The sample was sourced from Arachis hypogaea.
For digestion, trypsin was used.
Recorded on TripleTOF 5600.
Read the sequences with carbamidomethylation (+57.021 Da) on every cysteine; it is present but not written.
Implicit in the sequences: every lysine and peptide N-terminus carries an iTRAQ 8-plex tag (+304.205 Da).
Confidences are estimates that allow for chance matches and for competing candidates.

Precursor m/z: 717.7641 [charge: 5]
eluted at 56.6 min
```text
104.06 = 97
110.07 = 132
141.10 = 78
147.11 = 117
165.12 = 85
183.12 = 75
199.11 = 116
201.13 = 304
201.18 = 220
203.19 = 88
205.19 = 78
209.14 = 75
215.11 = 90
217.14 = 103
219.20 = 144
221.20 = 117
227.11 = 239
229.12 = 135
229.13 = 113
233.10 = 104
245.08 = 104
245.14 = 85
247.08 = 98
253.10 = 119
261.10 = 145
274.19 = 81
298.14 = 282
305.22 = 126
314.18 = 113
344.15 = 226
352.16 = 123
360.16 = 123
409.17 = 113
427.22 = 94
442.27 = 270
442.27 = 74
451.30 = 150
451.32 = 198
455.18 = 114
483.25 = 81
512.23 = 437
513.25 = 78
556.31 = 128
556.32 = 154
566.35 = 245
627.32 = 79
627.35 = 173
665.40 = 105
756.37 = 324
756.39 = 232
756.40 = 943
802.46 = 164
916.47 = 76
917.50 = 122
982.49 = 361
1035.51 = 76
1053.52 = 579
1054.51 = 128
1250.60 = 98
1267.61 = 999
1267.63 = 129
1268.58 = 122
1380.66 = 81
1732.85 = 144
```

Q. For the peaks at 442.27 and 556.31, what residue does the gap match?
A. A difference of 114.04 is observed; it matches asparagine (N), residue mass 114.04.

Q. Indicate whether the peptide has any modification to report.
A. No modification to report.

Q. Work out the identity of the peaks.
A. {"451.32": "y1 +K", "566.35": "y2 +D", "665.40": "y3 +V", "802.46": "y4 +H", "917.50": "y5 +D", "1732.85": "y12", "916.47": "y13 2+ +V", "442.27": "b1 +H", "556.31": "b2 +N", "627.35": "b3 +A", "314.18": "b3 2+", "756.40": "b4 +E", "427.22": "b5 2+ +P", "982.49": "b6 +E", "1053.52": "b7 +A", "1267.61": "b9 +VD", "556.32": "y7-H2O 2+", "1035.51": "b7-H2O", "1250.60": "b9-NH3", "229.12": "int(DL)", "245.08": "int(ED)", "298.14": "int(AEP)", "344.15": "int(VED)", "352.16": "int(VDH)", "512.23": "int(PEAVD)", "110.07": "imm(H)"}

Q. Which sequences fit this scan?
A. HNAEPEAVDLLMEVEDLDMLVDHVDK
Probability correct: 0.99